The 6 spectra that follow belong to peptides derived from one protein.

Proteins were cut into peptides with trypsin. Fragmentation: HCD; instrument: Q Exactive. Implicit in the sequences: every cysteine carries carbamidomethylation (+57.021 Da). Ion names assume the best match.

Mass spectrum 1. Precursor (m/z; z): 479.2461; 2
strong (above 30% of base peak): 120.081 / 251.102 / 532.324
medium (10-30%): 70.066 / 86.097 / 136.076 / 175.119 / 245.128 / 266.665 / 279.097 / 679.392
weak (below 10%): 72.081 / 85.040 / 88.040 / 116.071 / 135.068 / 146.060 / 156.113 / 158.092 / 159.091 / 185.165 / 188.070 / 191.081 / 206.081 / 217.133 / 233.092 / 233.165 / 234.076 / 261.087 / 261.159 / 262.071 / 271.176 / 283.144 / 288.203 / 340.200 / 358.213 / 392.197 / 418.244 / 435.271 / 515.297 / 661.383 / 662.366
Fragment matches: 175.119 = y1 +R; 288.203 = y2 +I; 435.271 = y3 +F; 532.324 = y4 +P; 266.665 = y4 2+; 679.392 = y5 +F; 340.200 = y5 2+; 279.097 = b2 +DY; 158.092 = y1-NH3; 271.176 = y2-NH3; 418.244 = y3-NH3; 515.297 = y4-NH3; 662.366 = y5-NH3; 261.087 = b2-H2O; 88.040 = a1; 251.102 = a2; 217.133 = int(FP-CO); 233.165 = int(FI-CO); 245.128 = int(FP); 261.159 = int(FI); 358.213 = int(PFI); 392.197 = int(FPF); 70.066 = Imm-P; 86.097 = Imm-L/I; 120.081 = Imm-F; 136.076 = Imm-Y
Candidate sequences: {"DYFPFIR": 0.99}

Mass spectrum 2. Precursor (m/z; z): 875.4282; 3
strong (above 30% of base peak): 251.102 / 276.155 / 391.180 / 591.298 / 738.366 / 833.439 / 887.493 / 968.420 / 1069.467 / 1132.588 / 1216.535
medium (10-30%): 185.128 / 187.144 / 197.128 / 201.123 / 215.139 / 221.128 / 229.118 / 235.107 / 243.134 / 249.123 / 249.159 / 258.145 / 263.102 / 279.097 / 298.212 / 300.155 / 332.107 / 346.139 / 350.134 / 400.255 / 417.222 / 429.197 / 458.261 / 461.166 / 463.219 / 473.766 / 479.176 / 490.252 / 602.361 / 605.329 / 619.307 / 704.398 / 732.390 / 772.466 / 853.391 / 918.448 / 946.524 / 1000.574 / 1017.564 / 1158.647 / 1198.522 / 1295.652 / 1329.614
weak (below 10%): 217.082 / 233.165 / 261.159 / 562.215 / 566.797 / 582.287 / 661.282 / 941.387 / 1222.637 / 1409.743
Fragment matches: 276.155 = y2 +EK; 391.180 = y3 +D; 490.252 = y4 +V; 591.298 = y5 +T; 738.366 = y6 +F; 853.391 = y7 +D; 968.420 = y8 +D; 1069.467 = y9 +T; 1216.535 = y10 +F; 1329.614 = y11 +I; 215.139 = b2 +TL; 458.261 = b4 +KD; 605.329 = b5 +F; 704.398 = b6 +V; 833.439 = b7 +E; 417.222 = b7 2+; 946.524 = b8 +L; 473.766 = b8 2+; 1017.564 = b9 +A; 1132.588 = b10 +D; 566.797 = b10 2+; 1295.652 = b11 +Y; 258.145 = y2-H2O; 1198.522 = y10-H2O; 197.128 = b2-H2O; 187.144 = a2; 185.128 = int(LA); 201.123 = int(TV); 217.082 = int(TD); 221.128 = int(FT-CO); 229.118 = int(VE); 233.165 = int(IF-CO); 235.107 = int(DF-CO); 243.134 = int(EL); 249.123 = int(FT); 251.102 = int(DY-CO); 261.159 = int(IF); 263.102 = int(DF); 279.097 = int(DY); 300.155 = int(LAD); 332.107 = int(TDD); 350.134 = int(ADY); 429.197 = int(ELAD); 463.219 = int(LADY); 479.176 = int(FTDD)
Candidate sequences: {"TLKDFVELADYIFTDDFTVDEK": 0.99}

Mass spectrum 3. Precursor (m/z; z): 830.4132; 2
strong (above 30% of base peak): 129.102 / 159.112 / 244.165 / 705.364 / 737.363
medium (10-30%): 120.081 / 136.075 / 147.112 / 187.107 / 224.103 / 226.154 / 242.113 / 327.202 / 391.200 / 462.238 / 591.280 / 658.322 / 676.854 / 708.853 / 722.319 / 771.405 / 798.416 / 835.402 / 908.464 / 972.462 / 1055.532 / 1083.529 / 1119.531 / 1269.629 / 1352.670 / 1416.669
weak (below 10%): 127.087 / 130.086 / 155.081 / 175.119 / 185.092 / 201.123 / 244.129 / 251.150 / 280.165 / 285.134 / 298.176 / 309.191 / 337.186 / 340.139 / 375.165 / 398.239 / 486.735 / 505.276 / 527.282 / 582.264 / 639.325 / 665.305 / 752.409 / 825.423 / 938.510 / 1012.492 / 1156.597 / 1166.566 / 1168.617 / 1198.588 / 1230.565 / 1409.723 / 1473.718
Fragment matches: 147.112 = y1 +K; 244.165 = y2 +P; 391.200 = y3 +M(ox); 462.238 = y4 +A; 591.280 = y5 +E; 722.319 = y6 +M; 835.402 = y7 +L; 972.462 = y8 +H; 486.735 = y8 2+; 1119.531 = y9 +F; 708.853 = y12 2+ +PSL; 1473.718 = y13 +G; 737.363 = y13 2+; 187.107 = b2 +SV; 244.129 = b3 +G; 825.423 = b8; 938.510 = b9 +L; 1198.588 = b11 +ME; 1269.629 = b12 +A; 1416.669 = b13 +M(ox); 129.102 = y1-H2O; 130.086 = y1-NH3; 226.154 = y2-H2O; 327.202 = y3-CH4SO; 398.239 = y4-CH4SO; 527.282 = y5-CH4SO; 658.322 = y6-CH4SO; 771.405 = y7-CH4SO; 908.464 = y8-CH4SO; 1055.532 = y9-CH4SO; 1168.617 = y10-CH4SO; 676.854 = y12-CH4SO 2+; 1409.723 = y13-CH4SO; 705.364 = y13-CH4SO 2+; 1352.670 = b13-CH4SO; 159.112 = a2; 798.416 = p-CH4SO 2+; 127.087 = int(GP-CO); 155.081 = int(GP); 185.092 = int(PS); 201.123 = int(SL); 224.103 = int(GPS-H2O); 242.113 = int(GPS); 251.150 = int(HL); 280.165 = int(PSL-H2O); 285.134 = int(FH); 298.176 = int(PSL); 120.081 = Imm-F
Candidate sequences: {"SVGPSLFHLMEAM(ox)PK": 0.99}

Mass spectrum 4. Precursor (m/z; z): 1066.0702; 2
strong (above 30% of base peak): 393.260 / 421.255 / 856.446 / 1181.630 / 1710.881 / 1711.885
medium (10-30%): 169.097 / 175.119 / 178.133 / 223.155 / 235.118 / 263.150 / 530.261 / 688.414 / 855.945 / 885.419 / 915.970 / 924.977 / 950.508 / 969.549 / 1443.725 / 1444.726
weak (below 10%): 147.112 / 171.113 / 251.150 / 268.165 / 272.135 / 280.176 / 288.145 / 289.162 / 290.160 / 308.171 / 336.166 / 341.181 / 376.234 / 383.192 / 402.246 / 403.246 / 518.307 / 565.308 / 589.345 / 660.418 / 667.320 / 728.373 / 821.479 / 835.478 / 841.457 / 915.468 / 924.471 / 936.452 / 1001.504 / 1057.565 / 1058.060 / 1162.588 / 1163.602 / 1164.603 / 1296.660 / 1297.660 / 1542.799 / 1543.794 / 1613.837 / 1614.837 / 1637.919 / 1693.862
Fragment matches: 175.119 = y1 +R; 289.162 = y2 +N; 402.246 = y3 +I; 565.308 = y4 +Y; 728.373 = y5 +Y; 841.457 = y6 +L; 969.549 = y7 +K; 1181.630 = y9 +PD; 1296.660 = y10 +D; 1443.725 = y11 +F; 1542.799 = y12 +V; 1613.837 = y13 +A; 1710.881 = y14 +P; 855.945 = y14 2+; 924.471 = y15 2+ +H; 171.113 = b2 +IG; 421.255 = b4 +LH; 518.307 = b5 +P; 589.345 = b6 +A; 688.414 = b7 +V; 835.478 = b8 +F; 950.508 = b9 +D; 1162.588 = b11 +PD; 272.135 = y2-NH3; 1164.603 = y9-NH3; 1693.862 = y14-NH3; 915.468 = y15-H2O 2+; 403.246 = b4-H2O; 1711.885 = b15-H2O; 856.446 = b15-H2O 2+; 393.260 = a4; 660.418 = a7; 1057.565 = p-NH3 2+; 169.097 = int(PA); 223.155 = int(LH-CO); 235.118 = int(HP); 251.150 = int(LH); 268.165 = int(PAV); 308.171 = int(GLH); 341.181 = int(PDK); 530.261 = int(PAVFD); 915.970 = y15-H2O 2+ isotope; 924.977 = y15 2+ isotope; 1058.060 = p-NH3 2+ isotope; 1297.660 = y10 isotope; 1444.726 = y11 isotope; 1543.794 = y12 isotope; 1614.837 = y13 isotope
Candidate sequences: {"IGLHPAVFDPDKLYYINR": 0.99}

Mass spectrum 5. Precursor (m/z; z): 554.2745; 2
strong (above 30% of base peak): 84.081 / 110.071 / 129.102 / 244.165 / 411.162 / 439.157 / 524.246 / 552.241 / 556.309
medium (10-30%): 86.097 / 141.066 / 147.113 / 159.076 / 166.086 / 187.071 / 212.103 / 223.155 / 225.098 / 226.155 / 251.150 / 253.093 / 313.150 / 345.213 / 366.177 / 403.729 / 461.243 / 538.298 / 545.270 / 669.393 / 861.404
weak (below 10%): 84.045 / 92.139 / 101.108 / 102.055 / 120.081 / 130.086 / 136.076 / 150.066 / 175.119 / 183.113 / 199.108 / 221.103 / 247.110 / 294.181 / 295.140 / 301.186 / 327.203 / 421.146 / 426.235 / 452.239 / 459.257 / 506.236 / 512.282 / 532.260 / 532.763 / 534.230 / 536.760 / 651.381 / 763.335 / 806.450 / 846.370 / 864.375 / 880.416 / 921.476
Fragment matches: 147.113 = y1 +K; 244.165 = y2 +P; 345.213 = y3 +T; 459.257 = y4 +N; 556.309 = y5 +P; 669.393 = y6 +I; 806.450 = y7 +H; 403.729 = y7 2+; 921.476 = y8 +D; 461.243 = y8 2+; 187.071 = b2 +GE; 439.157 = b4 +DH; 552.241 = b5 +I; 763.335 = b7 +PN; 129.102 = y1-H2O; 130.086 = y1-NH3; 226.155 = y2-H2O; 327.203 = y3-H2O; 538.298 = y5-H2O; 651.381 = y6-H2O; 452.239 = y8-H2O 2+; 421.146 = b4-H2O; 534.230 = b5-H2O; 846.370 = b8-H2O; 159.076 = a2; 411.162 = a4; 524.246 = a5; 545.270 = p-H2O 2+; 199.108 = int(TP); 212.103 = int(PN); 223.155 = int(HI-CO); 225.098 = int(DH-CO); 251.150 = int(HI); 253.093 = int(DH); 295.140 = int(PNT-H2O); 313.150 = int(PNT); 366.177 = int(DHI); 426.235 = int(IPNT); 84.045 = Imm-E-H2O; 84.081 = Imm-K-NH3; 86.097 = Imm-L/I; 101.108 = Imm-K; 102.055 = Imm-E; 110.071 = Imm-H
Candidate sequences: {"GEDHIPNTPK": 0.99}

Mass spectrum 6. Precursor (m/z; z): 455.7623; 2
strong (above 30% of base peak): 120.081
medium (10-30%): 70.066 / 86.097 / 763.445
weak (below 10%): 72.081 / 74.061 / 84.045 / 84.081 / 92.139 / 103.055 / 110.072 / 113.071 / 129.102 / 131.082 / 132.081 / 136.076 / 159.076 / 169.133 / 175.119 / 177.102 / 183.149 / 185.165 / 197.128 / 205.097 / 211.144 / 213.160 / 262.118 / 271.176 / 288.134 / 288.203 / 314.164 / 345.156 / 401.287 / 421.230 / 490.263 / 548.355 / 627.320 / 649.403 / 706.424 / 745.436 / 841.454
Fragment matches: 175.119 = y1 +R; 288.203 = y2 +L; 401.287 = y3 +L; 548.355 = y4 +F; 649.403 = y5 +T; 706.424 = y6 +G; 763.445 = y7 +G; 205.097 = b2 +FG; 262.118 = b3 +G; 271.176 = y2-NH3; 745.436 = y7-H2O; 345.156 = b4-H2O; 177.102 = a2; 131.082 = int(GT-CO); 159.076 = int(GT); 74.061 = Imm-T; 86.097 = Imm-L/I; 120.081 = Imm-F
Candidate sequences: {"FGGTFLLR": 0.99}

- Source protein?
  Glutamate--tRNA ligase (gltX, B5Y7R0, Coprothermobacter proteolyticus).

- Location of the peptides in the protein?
  FGGTFLLR (39-46), GEDHIPNTPK (212-221), IGLHPAVFDPDKLYYINR (304-321), TLKDFVELADYIFTDDFTVDEK (364-385), DYFPFIR (430-436), SVGPSLFHLMEAMPK (443-457).

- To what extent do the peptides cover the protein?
  That is 80 of 467 residues, so 17%.